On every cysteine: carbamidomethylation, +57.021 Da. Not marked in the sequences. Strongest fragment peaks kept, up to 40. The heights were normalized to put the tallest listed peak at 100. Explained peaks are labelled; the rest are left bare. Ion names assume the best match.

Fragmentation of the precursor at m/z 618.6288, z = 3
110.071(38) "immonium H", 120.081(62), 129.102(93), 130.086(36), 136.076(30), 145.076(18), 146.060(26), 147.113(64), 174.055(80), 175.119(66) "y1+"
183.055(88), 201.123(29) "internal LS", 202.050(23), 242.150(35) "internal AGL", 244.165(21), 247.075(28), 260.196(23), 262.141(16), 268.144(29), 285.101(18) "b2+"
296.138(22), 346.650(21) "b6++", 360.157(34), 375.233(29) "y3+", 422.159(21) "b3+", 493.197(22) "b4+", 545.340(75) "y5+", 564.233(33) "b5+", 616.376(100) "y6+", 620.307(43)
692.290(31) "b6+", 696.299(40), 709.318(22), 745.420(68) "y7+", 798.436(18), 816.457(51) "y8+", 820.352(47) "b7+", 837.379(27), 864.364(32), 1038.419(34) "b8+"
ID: M(ox)HHAAQQW(diox)AEAGLSLR
Reliability: 0.80
Competing matches: MH(ox)HAAQQW(diox)AEAGLSLR, 0.05
Same sequence; the site is what is uncertain.
Neutral mass: 1852.865 Da

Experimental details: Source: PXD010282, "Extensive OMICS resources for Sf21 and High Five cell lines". The study covers Spodoptera frugiperda and Trichoplusia ni. Sample conditions: strain: Sf21; material: cells; extract: tryptic peptides, high pH reversed-phase prefractionated; method: MaxQuant Andromeda peak list, HCD FTMS. Digest: trypsin. Charge deconvolution was applied to those fragments whose charge was readable.